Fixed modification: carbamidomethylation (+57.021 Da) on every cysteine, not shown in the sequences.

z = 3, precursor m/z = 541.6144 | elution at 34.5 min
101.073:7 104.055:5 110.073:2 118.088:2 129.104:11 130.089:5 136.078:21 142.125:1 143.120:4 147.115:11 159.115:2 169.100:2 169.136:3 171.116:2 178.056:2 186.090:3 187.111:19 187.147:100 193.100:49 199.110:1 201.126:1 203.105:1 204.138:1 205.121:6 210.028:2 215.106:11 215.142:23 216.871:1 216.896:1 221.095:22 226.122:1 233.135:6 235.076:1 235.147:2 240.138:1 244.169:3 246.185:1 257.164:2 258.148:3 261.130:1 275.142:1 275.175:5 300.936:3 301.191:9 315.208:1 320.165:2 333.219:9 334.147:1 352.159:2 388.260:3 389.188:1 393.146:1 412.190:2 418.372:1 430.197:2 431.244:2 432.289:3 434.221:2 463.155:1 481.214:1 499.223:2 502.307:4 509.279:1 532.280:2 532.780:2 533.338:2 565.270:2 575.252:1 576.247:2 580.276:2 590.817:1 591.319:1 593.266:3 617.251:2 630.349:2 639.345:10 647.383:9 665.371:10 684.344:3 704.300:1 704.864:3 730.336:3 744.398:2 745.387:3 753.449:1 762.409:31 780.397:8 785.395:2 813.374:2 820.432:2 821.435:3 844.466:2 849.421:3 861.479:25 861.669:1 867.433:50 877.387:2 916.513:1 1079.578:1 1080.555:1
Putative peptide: DVMPTYYHNNLKK
How sure: 99%
PTMs: none; Formula: C73H111N19O21S; Theoretical neutral mass: 1621.7923 Da; Precursor error: +17.9 ppm; Backbone bonds with an ion: 7 of 12; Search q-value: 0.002; Protein match: Uncharacterized protein (CNY62_02905, A0A291BW23); Location: 860-872; Observed mass: 1621.821 Da; Order not shown by the fragments: D1-V2, H8-K12
Peak assignments: 104.055: imm(M), 110.073: imm(H), 129.104: y1-H2O, 130.089: y1-NH3, 136.078: imm(Y), 147.115: y1, 187.111: a2, 215.106: b2, 590.817: y9(2+), 591.319: y9(2+) isotope, 639.345: y10(2+), 704.864: y11(2+), 753.449: y6, 916.513: y7, 1079.578: y8

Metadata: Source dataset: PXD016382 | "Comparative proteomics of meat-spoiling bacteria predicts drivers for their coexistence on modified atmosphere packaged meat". Conditions of this sample: material: bacterial cells; medium: meat simulation medium; time: exponential growth phase. enzyme=trypsin. Tandem mass spectra were obtained on Q Exactive HF-X by means of HCD fragmentation.